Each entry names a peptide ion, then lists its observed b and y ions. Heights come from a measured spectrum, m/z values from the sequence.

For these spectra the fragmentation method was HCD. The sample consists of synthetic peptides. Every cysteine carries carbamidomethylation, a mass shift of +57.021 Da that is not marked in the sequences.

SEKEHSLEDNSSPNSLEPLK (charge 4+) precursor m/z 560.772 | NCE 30
147.113:15.1 "y1"
173.092:1.4 "b3++"
217.082:11.9 "b2"
260.197:3.8 "y2"
306.143:1.8 "b5++"
314.151:1.2 "b8+++"
349.659:1.7 "b6++"
357.250:40.0 "y3"
390.507:1.5 "b10+++"
449.256:100.0 "y8++"
470.722:5.8 "b8++"
486.292:14.1 "y4"
492.772:3.4 "y9++"
528.236:20.5 "b9++"
547.904:2.4 "b15+++"
585.257:31.2 "b10++"
599.376:14.4 "y5"
628.773:32.8 "b11++"
672.289:21.5 "b12++"
686.408:27.7 "y6"
698.310:2.5 "b6"
777.837:3.3 "b14++"
800.451:24.2 "y7"
811.394:4.6 "b7"
821.353:2.8 "b15++"
897.504:52.4 "y8"
940.437:5.3 "b8"
1055.464:2.2 "b9"

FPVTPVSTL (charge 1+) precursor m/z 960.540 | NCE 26
233.150:0.4 "y2"
245.128:5.8 "b2"
320.182:5.5 "y3"
344.197:6.4 "b3"
419.250:0.8 "y4"
445.245:35.0 "b4"
516.303:100.0 "y5"
542.297:2.5 "b5"
617.350:35.0 "y6"
641.366:29.3 "b6"
716.419:0.7 "y7"
728.398:13.3 "b7"
813.472:8.3 "y8"
829.445:10.8 "b8"

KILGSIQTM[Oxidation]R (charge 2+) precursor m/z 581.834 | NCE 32
175.119:14.1 "y1"
242.186:16.0 "b2"
355.270:11.3 "b3"
376.192:2.7 "y6++"
423.202:2.4 "y3"
551.261:4.0 "y4"
664.345:9.6 "y5"
751.377:12.6 "y6"
808.398:57.2 "y7"
921.482:100.0 "y8"
1034.566:25.9 "y9"

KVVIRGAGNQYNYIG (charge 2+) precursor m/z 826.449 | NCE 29
189.123:6.2 "y2"
228.171:2.2 "b2"
327.239:4.7 "b3"
352.187:3.2 "y3"
512.307:13.3 "b10++"
593.838:20.2 "b11++"
596.424:8.8 "b5"
650.860:100.0 "b12++"
732.391:96.1 "b13++"
762.402:5.3 "y14++"
781.504:3.7 "b8"
788.933:29.8 "b14++"
895.547:5.2 "b9"
1023.606:14.3 "b10"
1186.669:13.7 "b11"
1212.576:6.0 "y11"
1300.712:17.4 "b12"
1325.660:4.8 "y12"
1424.728:8.2 "y13"
1463.775:5.9 "b13"
1523.797:4.1 "y14"

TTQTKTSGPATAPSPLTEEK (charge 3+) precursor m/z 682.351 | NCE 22
147.113:1.0 "y1"
203.103:0.8 "b2"
276.155:1.7 "y2"
331.161:1.7 "b3"
358.695:1.3 "y6++"
432.209:1.3 "b4"
450.737:44.0 "y8++"
451.733:5.7 "b9++"
486.256:12.1 "y9++"
487.251:8.4 "b10++"
536.780:1.8 "y10++"
537.775:16.2 "b11++"
560.304:2.8 "b5"
573.293:12.1 "b12++"
620.825:2.2 "y12++"
716.383:7.2 "y6"
803.415:5.7 "y7"
805.405:3.9 "b8"
857.947:2.6 "y17++"
885.449:1.7 "b18++"
900.467:100.0 "y8"
902.458:8.7 "b9"
971.504:9.5 "y9"
972.500:4.3 "y19++"
973.495:5.3 "b10"
1072.552:4.9 "y10"
1074.543:4.6 "b11"
1145.580:10.8 "b12"

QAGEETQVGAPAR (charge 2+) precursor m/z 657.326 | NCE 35
175.119:50.8 "y1"
200.103:27.1 "b2"
257.124:12.1 "b3"
343.209:44.7 "y3"
400.225:24.0 "y8++"
414.246:20.8 "y4"
471.267:100.0 "y5"
570.336:62.6 "y6"
698.394:37.8 "y7"
799.442:52.1 "y8"
928.485:34.2 "y9"
1114.549:57.9 "y11"
1185.586:13.1 "y12"

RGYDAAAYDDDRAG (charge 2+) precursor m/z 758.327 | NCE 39
147.076:8.0 "y2"
303.178:76.5 "y3"
377.193:9.8 "b3"
418.204:100.0 "y4"
492.215:88.4 "b9++"
492.220:88.4 "b4"
533.231:37.2 "y5"
563.257:12.5 "b5"
634.294:17.0 "b6"
648.258:6.7 "y6"
685.292:10.9 "b12++"
705.331:30.6 "b7"
720.811:1.4 "b13++"
811.322:6.6 "y7"
868.395:9.2 "b8"
882.359:8.6 "y8"
953.396:9.0 "y9"
983.422:30.5 "b9"
1024.433:34.6 "y10"
1098.449:30.2 "b10"
1139.460:5.5 "y11"
1213.476:20.2 "b11"
1302.523:3.4 "y12"
1359.545:6.7 "y13"

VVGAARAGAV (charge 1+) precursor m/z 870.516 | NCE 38
189.123:2.0 "y2"
199.144:11.8 "b2"
256.166:24.7 "b3"
317.182:2.7 "y4"
327.203:16.8 "b4"
398.240:6.1 "b5"
473.283:6.6 "y5"
544.320:2.7 "y6"
554.341:25.0 "b6"
615.357:2.4 "y7"
625.378:3.7 "b7"
672.379:4.8 "y8"
682.399:3.4 "b8"
753.437:5.5 "b9"
771.447:100.0 "y9"

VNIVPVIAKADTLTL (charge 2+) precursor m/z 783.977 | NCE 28
132.102:1.7 "y1"
214.119:78.0 "b2"
233.150:7.7 "y2"
327.203:100.0 "b3"
426.271:15.5 "b4"
523.324:1.5 "b5"
571.345:4.3 "y11++"
620.879:1.2 "y12++"
761.440:5.6 "y7"
832.477:6.7 "y8"
945.562:12.4 "y9"
1044.630:1.3 "y10"
1141.683:63.2 "y11"
1240.751:4.6 "y12"
1334.804:1.7 "b13"
1353.835:1.2 "y13"

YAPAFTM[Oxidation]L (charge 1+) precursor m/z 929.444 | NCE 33
235.108:19.0 "b2"
279.137:65.6 "y2"
332.160:28.7 "b3"
380.185:65.8 "y3"
403.198:22.1 "b4"
527.253:21.7 "y4"
550.266:8.9 "b5"
598.291:4.7 "y5"
651.314:6.7 "b6"
695.343:100.0 "y6"
766.380:6.4 "y7"
798.349:2.0 "b7"